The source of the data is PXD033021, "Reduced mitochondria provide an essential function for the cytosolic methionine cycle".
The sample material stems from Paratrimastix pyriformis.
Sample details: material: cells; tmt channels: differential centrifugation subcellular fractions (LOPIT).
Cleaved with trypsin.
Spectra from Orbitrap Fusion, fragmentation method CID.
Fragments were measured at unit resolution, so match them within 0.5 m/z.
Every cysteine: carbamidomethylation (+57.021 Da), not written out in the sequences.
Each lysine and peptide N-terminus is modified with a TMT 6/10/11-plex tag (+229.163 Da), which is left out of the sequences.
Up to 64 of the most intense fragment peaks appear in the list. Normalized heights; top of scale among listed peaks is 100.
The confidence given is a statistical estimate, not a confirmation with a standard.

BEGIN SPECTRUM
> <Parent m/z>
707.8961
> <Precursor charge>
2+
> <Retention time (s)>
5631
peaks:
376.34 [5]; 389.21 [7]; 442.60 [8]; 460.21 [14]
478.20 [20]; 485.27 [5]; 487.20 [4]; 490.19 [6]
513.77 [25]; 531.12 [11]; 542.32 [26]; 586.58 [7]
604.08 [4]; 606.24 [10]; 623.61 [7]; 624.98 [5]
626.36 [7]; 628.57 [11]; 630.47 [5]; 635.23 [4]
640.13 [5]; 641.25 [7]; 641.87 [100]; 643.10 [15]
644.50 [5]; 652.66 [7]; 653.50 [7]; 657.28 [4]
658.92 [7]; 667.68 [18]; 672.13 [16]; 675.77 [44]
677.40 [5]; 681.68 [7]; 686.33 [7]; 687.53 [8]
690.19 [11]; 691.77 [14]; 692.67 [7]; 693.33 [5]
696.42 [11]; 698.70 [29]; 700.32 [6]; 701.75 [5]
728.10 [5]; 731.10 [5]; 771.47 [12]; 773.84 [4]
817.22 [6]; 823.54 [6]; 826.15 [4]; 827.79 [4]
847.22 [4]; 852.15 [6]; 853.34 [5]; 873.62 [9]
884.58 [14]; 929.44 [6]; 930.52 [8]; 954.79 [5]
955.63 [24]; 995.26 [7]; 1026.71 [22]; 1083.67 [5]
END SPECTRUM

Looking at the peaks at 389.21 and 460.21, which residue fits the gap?
The observed gap, 71.00, agrees with the residue mass of alanine (A), 71.04.

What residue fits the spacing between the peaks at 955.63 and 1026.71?
Subtraction gives 71.08, which matches the residue mass of alanine (A) (71.04).

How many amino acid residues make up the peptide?
Residues: 12.

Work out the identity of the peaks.
y4 = 389.21, y5 +A = 460.21, y6 +A = 531.12, y9 +TQL = 873.62, b3 +AQI = 542.32, b5 +TQ = 771.47, b6 +L = 884.58, b7 +A = 955.63, b8 +A = 1026.71, b9 +G = 1083.67

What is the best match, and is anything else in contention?
AQITQLAAGQAN
Est. probability: 0.99

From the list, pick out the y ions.
y4, y5, y6 and y9.

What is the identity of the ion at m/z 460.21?
m/z: 460.21 | Ion: y5 | Description: the last 5 residues (AGQAN), charge 1+

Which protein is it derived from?
Uncharacterized protein (PAPYR_5296, A0ABQ8UHS0), residues 2214 to 2225.